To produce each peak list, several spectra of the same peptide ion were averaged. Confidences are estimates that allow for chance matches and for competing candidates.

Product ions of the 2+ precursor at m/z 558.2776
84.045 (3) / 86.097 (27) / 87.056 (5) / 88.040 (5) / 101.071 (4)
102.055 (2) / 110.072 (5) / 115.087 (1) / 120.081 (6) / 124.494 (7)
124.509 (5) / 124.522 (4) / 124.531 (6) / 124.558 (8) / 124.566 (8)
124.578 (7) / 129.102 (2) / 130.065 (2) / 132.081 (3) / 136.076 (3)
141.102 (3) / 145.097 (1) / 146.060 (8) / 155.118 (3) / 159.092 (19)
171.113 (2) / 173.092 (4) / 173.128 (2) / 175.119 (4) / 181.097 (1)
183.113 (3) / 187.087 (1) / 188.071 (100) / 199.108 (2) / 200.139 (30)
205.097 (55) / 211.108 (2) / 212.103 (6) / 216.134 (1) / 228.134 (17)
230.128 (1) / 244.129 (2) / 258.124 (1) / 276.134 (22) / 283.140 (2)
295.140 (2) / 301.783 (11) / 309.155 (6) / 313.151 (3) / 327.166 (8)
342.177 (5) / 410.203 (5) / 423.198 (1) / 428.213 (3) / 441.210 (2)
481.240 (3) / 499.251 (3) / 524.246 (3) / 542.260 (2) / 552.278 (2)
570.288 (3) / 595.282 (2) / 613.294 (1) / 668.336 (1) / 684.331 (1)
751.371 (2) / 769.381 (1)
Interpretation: NINPTQTAAW
Certainty: 99%
Modified residues: none
Molecular formula: C49H74N14O16
Calculated mass: 1114.5407 Da
Backbone bonds with an ion: 6 of 9
Source protein: Glucose-6-phosphate isomerase (pgi, P0A6T1)
Order not fixed by the main ion series: N1-I2, P4-Q6
Peak labels: [(205.097, "y1 +W"), (276.134, "y2 +A"), (228.134, "b2 +NI"), (342.177, "b3 +N"), (668.336, "b6 +PTQ"), (769.381, "b7 +T"), (187.087, "y1-H2O"), (258.124, "y2-H2O"), (211.108, "b2-NH3"), (751.371, "b7-H2O"), (87.056, "a1"), (200.139, "a2"), (244.129, "int(TAA)"), (295.140, "int(NPT-H2O)"), (309.155, "int(PTQ-H2O)"), (313.151, "int(NPT)"), (327.166, "int(PTQ)"), (428.213, "int(PTQT)"), (441.210, "int(NPTQ)"), (499.251, "int(PTQTA)"), (570.288, "int(PTQTAA)"), (84.045, "immonium Q-NH3"), (86.097, "immonium L/I"), (101.071, "immonium Q"), (159.092, "immonium W")]

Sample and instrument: Taxon: Escherichia coli. Peptide fragmentation: HCD.